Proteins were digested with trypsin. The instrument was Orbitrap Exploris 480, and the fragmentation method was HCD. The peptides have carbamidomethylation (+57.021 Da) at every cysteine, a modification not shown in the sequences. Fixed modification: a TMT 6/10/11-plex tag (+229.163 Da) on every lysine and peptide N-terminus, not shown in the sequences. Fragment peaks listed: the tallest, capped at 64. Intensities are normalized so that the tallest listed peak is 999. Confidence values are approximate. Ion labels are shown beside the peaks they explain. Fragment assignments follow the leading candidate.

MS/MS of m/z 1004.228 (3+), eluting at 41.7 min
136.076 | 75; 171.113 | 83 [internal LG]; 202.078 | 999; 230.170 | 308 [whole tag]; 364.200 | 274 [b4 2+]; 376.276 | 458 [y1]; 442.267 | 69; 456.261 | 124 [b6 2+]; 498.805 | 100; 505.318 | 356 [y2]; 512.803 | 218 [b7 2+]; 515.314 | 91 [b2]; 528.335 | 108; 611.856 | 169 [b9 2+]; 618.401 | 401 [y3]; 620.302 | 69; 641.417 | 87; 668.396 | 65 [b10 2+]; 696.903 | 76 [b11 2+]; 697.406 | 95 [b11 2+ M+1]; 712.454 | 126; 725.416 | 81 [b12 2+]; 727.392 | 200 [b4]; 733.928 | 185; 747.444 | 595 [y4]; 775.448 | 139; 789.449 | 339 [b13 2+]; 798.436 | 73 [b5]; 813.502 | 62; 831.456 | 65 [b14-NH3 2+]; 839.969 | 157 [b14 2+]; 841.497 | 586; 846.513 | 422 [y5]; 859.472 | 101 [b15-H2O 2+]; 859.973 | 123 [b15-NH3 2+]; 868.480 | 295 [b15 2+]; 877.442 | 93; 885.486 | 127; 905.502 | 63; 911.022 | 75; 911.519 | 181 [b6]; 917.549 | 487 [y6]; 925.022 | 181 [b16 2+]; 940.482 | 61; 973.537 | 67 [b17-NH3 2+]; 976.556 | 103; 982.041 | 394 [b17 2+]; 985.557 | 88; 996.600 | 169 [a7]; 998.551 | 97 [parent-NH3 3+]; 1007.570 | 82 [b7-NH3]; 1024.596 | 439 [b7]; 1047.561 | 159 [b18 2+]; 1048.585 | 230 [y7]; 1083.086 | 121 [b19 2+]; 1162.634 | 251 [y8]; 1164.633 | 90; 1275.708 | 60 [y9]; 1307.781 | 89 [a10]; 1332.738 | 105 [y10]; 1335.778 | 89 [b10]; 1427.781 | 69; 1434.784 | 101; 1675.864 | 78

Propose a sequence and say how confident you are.
1. ERPDALLPTLGGQTGLNMAVELEK: 99%

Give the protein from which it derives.
Carbamoyl phosphate synthase large chain (carB, A0AAD0YWU3, Chryseobacterium indologenes), residues 81 to 104; the same sequence is also encoded elsewhere (other genes: 1).

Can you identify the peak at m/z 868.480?
m/z 868.480 is b15 2+: the first 15 residues (ERPDALLPTLGGQTG), charge 2+.